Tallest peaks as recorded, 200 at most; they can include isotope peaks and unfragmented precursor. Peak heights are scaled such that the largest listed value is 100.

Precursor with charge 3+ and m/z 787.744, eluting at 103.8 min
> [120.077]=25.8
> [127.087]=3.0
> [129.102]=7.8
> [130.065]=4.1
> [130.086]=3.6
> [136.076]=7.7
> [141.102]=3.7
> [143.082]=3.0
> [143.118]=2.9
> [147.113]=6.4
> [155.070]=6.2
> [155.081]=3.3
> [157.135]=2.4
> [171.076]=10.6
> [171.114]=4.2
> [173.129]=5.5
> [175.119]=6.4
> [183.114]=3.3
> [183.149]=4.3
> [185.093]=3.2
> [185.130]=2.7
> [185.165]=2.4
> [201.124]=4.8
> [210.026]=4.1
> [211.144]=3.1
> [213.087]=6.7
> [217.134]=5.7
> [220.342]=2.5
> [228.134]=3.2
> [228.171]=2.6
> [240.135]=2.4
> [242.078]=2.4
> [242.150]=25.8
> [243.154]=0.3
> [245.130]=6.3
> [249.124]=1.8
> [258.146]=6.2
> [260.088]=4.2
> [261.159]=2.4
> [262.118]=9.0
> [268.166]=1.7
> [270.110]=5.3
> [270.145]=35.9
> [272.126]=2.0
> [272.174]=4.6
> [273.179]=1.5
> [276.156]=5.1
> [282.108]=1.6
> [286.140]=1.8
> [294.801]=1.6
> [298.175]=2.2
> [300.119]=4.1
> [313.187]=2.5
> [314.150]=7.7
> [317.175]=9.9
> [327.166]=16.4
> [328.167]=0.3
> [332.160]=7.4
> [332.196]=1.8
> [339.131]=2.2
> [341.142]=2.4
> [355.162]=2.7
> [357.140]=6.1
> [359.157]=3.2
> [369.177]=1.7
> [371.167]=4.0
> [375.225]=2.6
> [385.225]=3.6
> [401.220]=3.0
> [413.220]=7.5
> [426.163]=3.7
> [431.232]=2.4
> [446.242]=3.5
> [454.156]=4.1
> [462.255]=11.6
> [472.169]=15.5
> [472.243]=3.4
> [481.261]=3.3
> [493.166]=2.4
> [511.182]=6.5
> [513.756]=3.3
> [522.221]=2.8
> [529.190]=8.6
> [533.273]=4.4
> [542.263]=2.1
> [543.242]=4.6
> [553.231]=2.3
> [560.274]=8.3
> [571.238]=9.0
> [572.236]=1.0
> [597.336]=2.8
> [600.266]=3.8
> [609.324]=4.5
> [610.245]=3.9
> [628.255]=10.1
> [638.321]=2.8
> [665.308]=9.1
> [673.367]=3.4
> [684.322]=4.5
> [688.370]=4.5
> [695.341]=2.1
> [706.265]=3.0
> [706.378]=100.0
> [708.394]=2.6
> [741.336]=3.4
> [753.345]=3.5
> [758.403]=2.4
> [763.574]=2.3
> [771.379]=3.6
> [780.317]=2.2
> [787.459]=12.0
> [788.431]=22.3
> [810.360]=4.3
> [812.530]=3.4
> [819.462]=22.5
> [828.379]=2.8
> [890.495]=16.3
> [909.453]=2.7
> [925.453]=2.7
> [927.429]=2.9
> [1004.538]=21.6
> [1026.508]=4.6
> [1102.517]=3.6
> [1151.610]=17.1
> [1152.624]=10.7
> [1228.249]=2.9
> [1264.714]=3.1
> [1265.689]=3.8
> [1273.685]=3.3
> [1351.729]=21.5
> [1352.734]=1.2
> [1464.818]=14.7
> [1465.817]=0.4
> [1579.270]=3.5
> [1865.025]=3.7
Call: (+27.99)-AAVGPDSGDVISIFNALPFSVEK
ID confidence: probable
Could also be: none close
Modifications: formylation on the N-terminus; Chemical formula: C107H165N25O35; Calculated mass: 2360.1900 Da; Explained intensity: 61%; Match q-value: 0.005; Taxon: Candidatus Methylomirabilis; Order not shown by the fragments: A1-A2, P5-V10, S12-I13
Ion assignments: y1 (147.113), y2 (276.156), y3 (375.225), y4 (462.255), y5 (609.324), y6 (706.378), y7 (819.462), y8 (890.495), y9 (1004.538), y10 (1151.610), y12 (1351.729), y13 (1464.818), b2 (171.076), b3 (270.145), b4 (327.166), y1-H2O (129.102), y1-NH3 (130.086), y2-H2O (258.146), y6-H2O (688.370), b9-H2O (780.317), a2 (143.082), a3 (242.150), GP-CO internal (127.087), AV-CO internal (143.118), GP internal (155.081), AL-CO internal (157.135), AV internal (171.114), IS-CO internal (173.129), IS-H2O internal (183.114), LP-CO internal (183.149), PD-CO internal (185.093), AL internal (185.130), IS internal (201.124), LP internal (211.144), PD internal (213.087), PF-CO internal (217.134), AVG internal (228.134), DSG-H2O internal (242.078), PF internal (245.130), DSG internal (260.088), IF internal (261.159), FN internal (262.118), GPD internal (270.110), GDV internal (272.126), PDS-H2O internal (282.108), PDS internal (300.119), PFS-H2O internal (314.150), PFS internal (332.160), GPDS internal (357.140), SGDV internal (359.157), VGPD internal (369.177), PFSV internal (431.232), IFNA internal (446.242), PDSGD internal (472.169), PFSVE internal (560.274), PDSGDV internal (571.238), a3 M+1 (243.154), b4 M+1 (328.167), PDSGDV internal M+1 (572.236), y12 M+1 (1352.734), y13 M+1 (1465.817)

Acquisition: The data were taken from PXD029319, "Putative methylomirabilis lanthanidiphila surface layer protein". Sample from Candidatus Methylomirabilis lanthanidiphila. The sample: material: enriched S-layer patches from bioreactor enrichment culture; medium: nitrite mineral medium with methane; extract: S-layer enrichment (SDS boiling, ultracentrifugation). The protein sample was treated with trypsin for digestion. Measured on Q Exactive.